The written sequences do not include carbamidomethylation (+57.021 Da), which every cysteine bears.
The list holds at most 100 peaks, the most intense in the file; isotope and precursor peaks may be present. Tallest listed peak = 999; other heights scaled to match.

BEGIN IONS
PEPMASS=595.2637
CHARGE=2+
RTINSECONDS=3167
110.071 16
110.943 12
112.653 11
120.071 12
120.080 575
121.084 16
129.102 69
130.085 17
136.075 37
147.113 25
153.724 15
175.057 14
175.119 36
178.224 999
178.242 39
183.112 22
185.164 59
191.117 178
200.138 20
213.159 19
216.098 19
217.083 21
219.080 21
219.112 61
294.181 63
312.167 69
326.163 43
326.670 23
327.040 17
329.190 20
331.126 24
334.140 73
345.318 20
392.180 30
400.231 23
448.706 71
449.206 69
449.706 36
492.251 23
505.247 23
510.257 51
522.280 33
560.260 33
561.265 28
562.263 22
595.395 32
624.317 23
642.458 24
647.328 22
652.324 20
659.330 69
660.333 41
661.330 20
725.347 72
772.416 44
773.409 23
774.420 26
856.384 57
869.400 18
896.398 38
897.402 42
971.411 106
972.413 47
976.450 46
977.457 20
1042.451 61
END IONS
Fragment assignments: y1 +K (147.11) | y2 +F (294.18) | y4 +SE (510.26) | y6 +TN (725.35) | y7 +M (856.38) | y8 +D (971.41) | y9 +A (1042.45) | b2 +FA (219.11) | b3 +D (334.14) | y1-H2O (129.10) | y1-NH3 (130.09) | a2 (191.12) | internal NSE (331.13) | imm. F (120.08) | imm. F M+1 (121.08) | y8 M+1 (972.41)
Proposed peptide: FADMTNSEFK (high)
Mods: none
Mass error: +0.6 ppm
Matched intensity: 38%
Stretches of unproven order: T5-N6, S7-E8
Probable co-eluting peptide: ERVHEMNILVCAPGR/3 at m/z 594.30, with y1 (175.12) | y3 (329.19) | y4 (400.23) | b4 (522.28) | y5 (560.26) | y6 (659.33) | y7 (772.42) | b7 (896.40)

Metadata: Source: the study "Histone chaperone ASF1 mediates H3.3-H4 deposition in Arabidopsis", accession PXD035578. Organism: Arabidopsis thaliana. The digest was prepared with trypsin. Note that fragmentation was by HCD.